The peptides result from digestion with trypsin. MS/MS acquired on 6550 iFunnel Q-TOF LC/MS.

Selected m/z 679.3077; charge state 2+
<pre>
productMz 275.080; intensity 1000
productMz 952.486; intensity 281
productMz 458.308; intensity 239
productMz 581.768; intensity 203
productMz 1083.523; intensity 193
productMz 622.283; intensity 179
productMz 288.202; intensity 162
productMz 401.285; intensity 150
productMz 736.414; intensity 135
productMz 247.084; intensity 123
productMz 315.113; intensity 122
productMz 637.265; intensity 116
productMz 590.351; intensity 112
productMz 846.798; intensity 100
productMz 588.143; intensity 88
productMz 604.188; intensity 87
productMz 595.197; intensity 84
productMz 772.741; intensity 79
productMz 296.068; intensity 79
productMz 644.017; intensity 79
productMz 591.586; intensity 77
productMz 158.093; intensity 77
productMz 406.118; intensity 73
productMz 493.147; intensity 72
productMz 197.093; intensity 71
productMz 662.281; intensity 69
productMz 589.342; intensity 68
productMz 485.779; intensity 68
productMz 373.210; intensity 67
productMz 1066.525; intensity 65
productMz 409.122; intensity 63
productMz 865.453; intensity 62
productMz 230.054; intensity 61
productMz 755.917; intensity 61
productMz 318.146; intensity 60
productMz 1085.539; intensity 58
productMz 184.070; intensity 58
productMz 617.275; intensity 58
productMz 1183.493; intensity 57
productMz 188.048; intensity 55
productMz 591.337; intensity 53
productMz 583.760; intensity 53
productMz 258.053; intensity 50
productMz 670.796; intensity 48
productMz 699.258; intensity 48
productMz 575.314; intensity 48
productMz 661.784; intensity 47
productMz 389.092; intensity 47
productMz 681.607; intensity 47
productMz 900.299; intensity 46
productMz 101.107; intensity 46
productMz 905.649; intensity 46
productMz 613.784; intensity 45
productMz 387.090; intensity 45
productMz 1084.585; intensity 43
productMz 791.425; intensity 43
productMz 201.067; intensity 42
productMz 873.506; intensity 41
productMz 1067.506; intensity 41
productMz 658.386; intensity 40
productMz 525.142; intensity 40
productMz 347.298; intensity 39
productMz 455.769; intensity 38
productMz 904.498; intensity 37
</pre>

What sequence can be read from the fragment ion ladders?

For precursor m/z 679.3077 and charge 2+: neutral mass 1356.601 Da.

Reading the y ions from the C-terminus, with water plus a proton (19.018) as the start:
y2 288.202: +269.184 = maybe L/I + R; order not shown
y3 401.285: +113.083 = L/I
y4 458.308: +57.023 = G
y5 589.342: +131.034 = M
y6 736.414: +147.072 = F
y7 865.453: +129.039 = E
y8 952.486: +87.033 = S
y9 1083.523: +131.037 = M
Interval from the last y ion to the full peptide (MH+): 274.09 = maybe C(+57.02) + N; order not shown

b ions, from the N-terminus, starting at a proton (1.007):
b2 275.080: +274.073 = maybe C(+57.02) + N; order not shown
b3 406.118: +131.038 = M
b4 493.147: +87.029 = S
b ion 900.299: +407.152 = a gap of unknown composition
b ion 1183.493: +283.194 = a gap of unknown composition
Interval from the last b ion to the full peptide (MH+ less H2O): 156.10 = R

Between the cleavages of b 1183.493 and y 288.202, by the precursor mass: 113.08 = L/I

These singly charged ions give only part of the sequence: <274.073>MSEFMGLLR. L = Leu or Ile.

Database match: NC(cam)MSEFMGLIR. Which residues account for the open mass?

NC(cam) accounts for the 274.073 gap (calc. 274.074).
Whole peptide: calculated 1356.599 Da, measured 1356.601.

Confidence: 0.99
Explained peaks:
  158.09 y1-NH3
  247.08 a2
  258.05 b2-NH3
  275.08 b2
  288.20 y2
  389.09 b3-NH3
  401.29 y3
  406.12 b3
  458.31 y4
  493.15 b4
  589.34 y5
  604.19 b5-H2O
  622.28 y10²⁺
  670.80 parent-NH3²⁺
  736.41 y6
  865.45 y7
  900.30 b7
  952.49 y8
  1083.52 y9
  1183.49 b10